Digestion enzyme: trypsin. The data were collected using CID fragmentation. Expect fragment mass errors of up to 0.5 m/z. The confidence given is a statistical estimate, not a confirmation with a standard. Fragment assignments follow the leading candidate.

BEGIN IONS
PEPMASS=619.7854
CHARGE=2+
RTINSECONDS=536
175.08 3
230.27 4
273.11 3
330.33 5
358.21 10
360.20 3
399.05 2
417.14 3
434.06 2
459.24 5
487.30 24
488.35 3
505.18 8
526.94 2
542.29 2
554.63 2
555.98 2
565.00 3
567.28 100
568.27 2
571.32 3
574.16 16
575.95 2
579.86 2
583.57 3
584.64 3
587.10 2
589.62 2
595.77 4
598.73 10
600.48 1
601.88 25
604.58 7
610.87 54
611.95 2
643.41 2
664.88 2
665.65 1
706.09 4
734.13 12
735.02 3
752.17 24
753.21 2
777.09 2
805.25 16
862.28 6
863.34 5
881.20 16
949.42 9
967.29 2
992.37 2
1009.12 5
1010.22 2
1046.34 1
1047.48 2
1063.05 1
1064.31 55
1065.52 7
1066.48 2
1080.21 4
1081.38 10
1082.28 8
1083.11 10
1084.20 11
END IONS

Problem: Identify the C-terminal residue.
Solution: R, arginine.

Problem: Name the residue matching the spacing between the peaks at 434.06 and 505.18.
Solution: A gap of 71.12 fits alanine (A), residue mass 71.04.

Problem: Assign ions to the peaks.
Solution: 175.08 = y1 +R, 434.06 = y4 +GSD, 505.18 = y5 +A, 752.17 = y7 +SC(+57.02), 881.20 = y8 +E, 358.21 = b1 +(+229.16)-Q, 487.30 = b2 +E, 574.16 = b3 +S, 805.25 = b5 +C(+57.02)A, 862.28 = b6 +G, 949.42 = b7 +S, 1064.31 = b8 +D, 417.14 = y4-NH3, 1046.34 = b8-H2O, 459.24 = a2, 734.13 = b4 or y7-H2O, 610.87 = parent-H2O++, 488.35 = b2 isotope, 753.21 = y7 isotope

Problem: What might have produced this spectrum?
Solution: (+229.16)-QESC(+57.02)AGSDR [99%]

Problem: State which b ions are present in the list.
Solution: b1, b2, b3, b5, b6, b7 and b8.